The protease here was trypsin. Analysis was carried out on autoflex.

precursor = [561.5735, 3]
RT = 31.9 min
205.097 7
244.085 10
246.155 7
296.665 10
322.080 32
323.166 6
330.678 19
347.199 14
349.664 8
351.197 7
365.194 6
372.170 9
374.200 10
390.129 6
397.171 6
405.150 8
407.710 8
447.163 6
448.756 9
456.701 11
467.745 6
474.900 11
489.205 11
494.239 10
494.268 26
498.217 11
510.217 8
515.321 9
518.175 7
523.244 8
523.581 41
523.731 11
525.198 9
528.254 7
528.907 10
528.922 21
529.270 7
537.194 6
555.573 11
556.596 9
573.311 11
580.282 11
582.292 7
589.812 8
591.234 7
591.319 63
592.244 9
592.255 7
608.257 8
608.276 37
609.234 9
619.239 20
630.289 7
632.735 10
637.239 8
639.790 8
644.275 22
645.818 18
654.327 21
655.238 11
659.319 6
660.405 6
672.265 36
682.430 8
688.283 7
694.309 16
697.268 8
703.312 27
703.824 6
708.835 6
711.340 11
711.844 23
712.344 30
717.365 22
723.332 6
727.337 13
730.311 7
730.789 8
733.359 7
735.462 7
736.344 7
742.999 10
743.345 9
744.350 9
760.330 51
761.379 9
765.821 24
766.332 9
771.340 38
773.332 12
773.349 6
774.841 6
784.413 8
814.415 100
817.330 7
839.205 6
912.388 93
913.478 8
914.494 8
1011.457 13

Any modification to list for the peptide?
Yes - phosphorylation on S9.

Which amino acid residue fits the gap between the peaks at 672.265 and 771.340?
It works out to 99.075, which fits valine (V) (residue mass 99.068).

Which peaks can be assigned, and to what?
- y2, 246.155
- int PGS[Phospho], 322.080
- y6-H3PO4++, 330.678
- y3, 347.199
- b3-NH3, 390.129
- y8-H3PO4++, 407.710
- y8++, 456.701
- y4, 494.268
- b4-NH3, 518.175
- precursor-H3PO4+++, 528.922
- precursor-H2O+++, 555.573
- y5-H2O, 573.311
- y5, 591.319
- a5, 644.275
- y12-H3PO4++, 654.327
- b5-NH3, 655.238
- b5, 672.265
- y12-H2O++, 694.309
- y12++, 703.312
- y13-H3PO4++, 711.340
- y7-H3PO4, 717.365
- a6, 743.345
- y13++, 760.330
- b6, 771.340
- y8-H3PO4, 814.415
- y8, 912.388
- y9-H3PO4, 913.478
- y9, 1011.457

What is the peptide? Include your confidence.
YNEQHVPGS[Phospho]PFTAR (confident)

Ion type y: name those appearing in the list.
y2, y3, y4, y5, y8, y9, y12 and y13.

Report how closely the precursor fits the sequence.
The mass error is -15.6 ppm, as the calculated m/z is 561.5823.

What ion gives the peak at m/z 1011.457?
The ion y9 gives the peak at m/z 1011.457; it corresponds to the last 9 residues (VPGSPFTAR), charge 1+.

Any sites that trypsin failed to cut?
Count: 0.